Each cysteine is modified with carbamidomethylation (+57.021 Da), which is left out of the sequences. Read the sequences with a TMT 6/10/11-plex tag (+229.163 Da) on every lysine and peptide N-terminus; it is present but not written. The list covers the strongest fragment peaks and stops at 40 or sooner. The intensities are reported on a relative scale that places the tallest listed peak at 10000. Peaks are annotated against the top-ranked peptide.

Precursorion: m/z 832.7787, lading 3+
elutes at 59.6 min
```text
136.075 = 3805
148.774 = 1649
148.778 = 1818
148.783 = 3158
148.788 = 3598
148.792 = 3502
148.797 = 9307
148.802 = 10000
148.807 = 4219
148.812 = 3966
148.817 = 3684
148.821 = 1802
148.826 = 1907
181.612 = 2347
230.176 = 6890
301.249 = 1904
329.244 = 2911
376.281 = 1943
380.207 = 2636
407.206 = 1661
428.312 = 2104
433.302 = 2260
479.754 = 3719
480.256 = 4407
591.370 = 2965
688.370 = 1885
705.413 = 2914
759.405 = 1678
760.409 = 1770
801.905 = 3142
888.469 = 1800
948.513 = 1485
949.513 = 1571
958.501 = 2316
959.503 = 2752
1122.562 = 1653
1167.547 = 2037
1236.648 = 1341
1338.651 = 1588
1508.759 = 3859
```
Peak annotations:
  376.281 y1
  433.302 y2
  591.370 y4
  705.413 y5
  948.513 y7
  688.370 b5
  759.405 b6
  958.501 b8
  136.075 immonium Y
  949.513 y7 iso1
  959.503 b8 iso1
Proposed peptide: MQAAGAQAYLVNTGWNGTGK
Confidence: 90%
PTMs: only the fixed ones | Explained intensity: 21% | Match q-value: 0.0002 | Source protein: Phosphoenolpyruvate carboxykinase (ATP) (pckA, Q8X733) | Taxon: Escherichia coli

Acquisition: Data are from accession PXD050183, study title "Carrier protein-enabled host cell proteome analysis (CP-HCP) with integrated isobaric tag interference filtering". The sample is from Escherichia coli. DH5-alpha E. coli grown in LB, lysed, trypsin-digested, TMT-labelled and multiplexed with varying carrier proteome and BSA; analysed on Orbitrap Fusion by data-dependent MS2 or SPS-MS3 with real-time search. Conditions of this sample: strain: DH5-alpha; material: cell lysate digest; medium: LB broth. Enzyme used for proteolysis: trypsin. The spectra come from Orbitrap Fusion, and fragmentation was by HCD.